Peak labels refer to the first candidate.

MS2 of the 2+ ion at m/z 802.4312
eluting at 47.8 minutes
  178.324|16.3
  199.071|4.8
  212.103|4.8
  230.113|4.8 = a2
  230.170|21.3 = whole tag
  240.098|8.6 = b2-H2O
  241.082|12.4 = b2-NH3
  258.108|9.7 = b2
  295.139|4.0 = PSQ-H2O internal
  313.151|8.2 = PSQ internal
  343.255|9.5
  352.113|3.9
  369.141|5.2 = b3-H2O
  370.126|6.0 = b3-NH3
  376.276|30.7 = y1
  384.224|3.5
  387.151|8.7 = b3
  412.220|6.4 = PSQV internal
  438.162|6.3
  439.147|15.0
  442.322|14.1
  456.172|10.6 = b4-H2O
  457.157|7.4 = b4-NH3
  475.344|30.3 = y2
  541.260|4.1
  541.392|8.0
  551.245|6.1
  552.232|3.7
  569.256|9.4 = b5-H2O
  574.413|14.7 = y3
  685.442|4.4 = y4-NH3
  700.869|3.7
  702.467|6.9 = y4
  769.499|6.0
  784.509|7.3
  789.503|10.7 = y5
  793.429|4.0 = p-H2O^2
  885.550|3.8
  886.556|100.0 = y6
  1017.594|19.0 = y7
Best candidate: QEESLMPSQVVK[+229.1629] (0.99)
PTMs: a TMT 6/10/11-plex tag on K12; Precursor error: -0.7 ppm; Share of listed intensity explained: 74%; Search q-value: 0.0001; Precursor neutral mass: 1602.848 Da; Order taken from the database: Q1-E2, S4-L5

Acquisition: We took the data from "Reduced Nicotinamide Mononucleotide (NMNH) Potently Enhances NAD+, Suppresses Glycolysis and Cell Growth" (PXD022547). Taxonomy: Homo sapiens. Recorded for this sample: material: cultured cells. Digest: trypsin. Acquisition: HCD on Orbitrap Fusion Lumos.